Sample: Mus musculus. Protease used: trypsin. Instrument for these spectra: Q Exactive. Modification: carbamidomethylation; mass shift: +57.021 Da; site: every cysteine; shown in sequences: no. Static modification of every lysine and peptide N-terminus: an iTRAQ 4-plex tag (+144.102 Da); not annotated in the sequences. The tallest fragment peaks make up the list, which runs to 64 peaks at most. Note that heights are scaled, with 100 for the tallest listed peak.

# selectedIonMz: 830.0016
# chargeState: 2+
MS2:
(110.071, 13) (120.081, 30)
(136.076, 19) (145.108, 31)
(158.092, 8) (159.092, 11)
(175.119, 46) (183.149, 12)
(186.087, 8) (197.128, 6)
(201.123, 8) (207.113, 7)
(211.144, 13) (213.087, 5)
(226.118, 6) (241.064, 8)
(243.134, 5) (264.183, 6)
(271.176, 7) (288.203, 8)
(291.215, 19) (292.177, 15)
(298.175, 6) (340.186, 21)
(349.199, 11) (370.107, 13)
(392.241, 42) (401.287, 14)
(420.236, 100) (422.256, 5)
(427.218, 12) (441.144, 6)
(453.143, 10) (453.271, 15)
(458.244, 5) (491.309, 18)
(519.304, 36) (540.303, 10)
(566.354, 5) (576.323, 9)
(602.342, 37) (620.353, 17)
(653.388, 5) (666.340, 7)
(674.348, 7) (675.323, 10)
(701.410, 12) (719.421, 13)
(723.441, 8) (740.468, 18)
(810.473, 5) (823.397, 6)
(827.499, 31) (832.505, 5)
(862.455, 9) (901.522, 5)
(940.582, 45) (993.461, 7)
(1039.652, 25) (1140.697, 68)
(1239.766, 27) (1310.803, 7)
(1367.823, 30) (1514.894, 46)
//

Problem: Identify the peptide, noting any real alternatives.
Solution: {"FGAVTVISPLELIR": "99%"}

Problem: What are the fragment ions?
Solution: {"120.081": "immonium F", "145.108": "intact tag", "158.092": "y1-NH3", "175.119": "y1", "183.149": "internal PL-CO", "201.123": "internal VT", "211.144": "internal PL", "243.134": "internal LE", "264.183": "a1", "271.176": "y2-NH3", "288.203": "y2", "292.177": "b1", "298.175": "internal ISP", "340.186": "internal PLE", "349.199": "b2", "392.241": "a3", "401.287": "y3", "420.236": "b3", "427.218": "internal SPLE", "453.271": "internal PLEL", "491.309": "a4", "519.304": "b4", "566.354": "internal PLELI", "602.342": "b5-H2O", "620.353": "b5", "701.410": "b6-H2O", "719.421": "b6", "723.441": "y6-NH3", "740.468": "y6", "810.473": "y7-NH3", "827.499": "y7", "832.505": "b7", "901.522": "b8-H2O", "940.582": "y8", "1039.652": "y9", "1140.697": "y10", "1239.766": "y11", "1310.803": "y12", "1367.823": "y13"}

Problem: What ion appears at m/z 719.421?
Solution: It is b6 at m/z 719.421: the first 6 residues (FGAVTV), charge 1+.

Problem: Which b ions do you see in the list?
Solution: b1, b2, b3, b4, b5, b6 and b7.